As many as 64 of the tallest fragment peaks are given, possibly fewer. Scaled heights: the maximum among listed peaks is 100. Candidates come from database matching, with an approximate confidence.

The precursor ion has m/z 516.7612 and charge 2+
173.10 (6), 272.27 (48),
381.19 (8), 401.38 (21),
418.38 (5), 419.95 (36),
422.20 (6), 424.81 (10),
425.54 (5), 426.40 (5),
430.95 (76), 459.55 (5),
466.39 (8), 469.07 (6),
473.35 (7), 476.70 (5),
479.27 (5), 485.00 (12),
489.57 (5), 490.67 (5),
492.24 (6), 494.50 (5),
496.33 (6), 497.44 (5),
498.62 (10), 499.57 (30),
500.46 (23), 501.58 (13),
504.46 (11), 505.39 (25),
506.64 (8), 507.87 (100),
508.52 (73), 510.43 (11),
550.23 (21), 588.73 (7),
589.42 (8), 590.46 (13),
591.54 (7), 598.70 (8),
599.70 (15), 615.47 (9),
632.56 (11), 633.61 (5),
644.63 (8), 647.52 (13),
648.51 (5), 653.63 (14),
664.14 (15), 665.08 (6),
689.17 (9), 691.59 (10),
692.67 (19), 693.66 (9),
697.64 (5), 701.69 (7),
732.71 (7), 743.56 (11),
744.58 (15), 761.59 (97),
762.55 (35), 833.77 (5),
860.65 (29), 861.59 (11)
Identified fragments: 173.10 [b2], 272.27 [y2 or b3], 401.38 [y3], 430.95 [y7^2], 466.39 [y8^2], 507.87 [parent-H2O^2], 615.47 [b6-NH3], 632.56 [b6], 633.61 [b6 isotope], 647.52 [y5], 648.51 [y5 isotope], 743.56 [b7-H2O or y6-H2O], 744.58 [b7-NH3 or y6-NH3], 761.59 [y6], 762.55 [y6 isotope], 860.65 [y7], 861.59 [y7 isotope]
ID: TAVNM(+15.99)VEPR
Confidence in the match: 99%
Modifications: oxidation on M5 | Chemical formula: C42H73N13O15S | Calculated monoisotopic mass: 1031.5070 Da | Backbone bonds with an ion: 5 of 8 | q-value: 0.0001 | Neutral mass: 1031.508 Da | Order not fixed by the main ion series: M5-V6, E7-R9

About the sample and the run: The sample analysed here came from Selaginella moellendorffii. Recorded for this sample: run type: fraction series; material: green tissue; extract: native protein extract, size exclusion chromatography; fraction: SEC fraction 20. Protein cleavage by trypsin. The measurements were made on Orbitrap Fusion Lumos. Fragment m/z values are accurate only to about 0.5.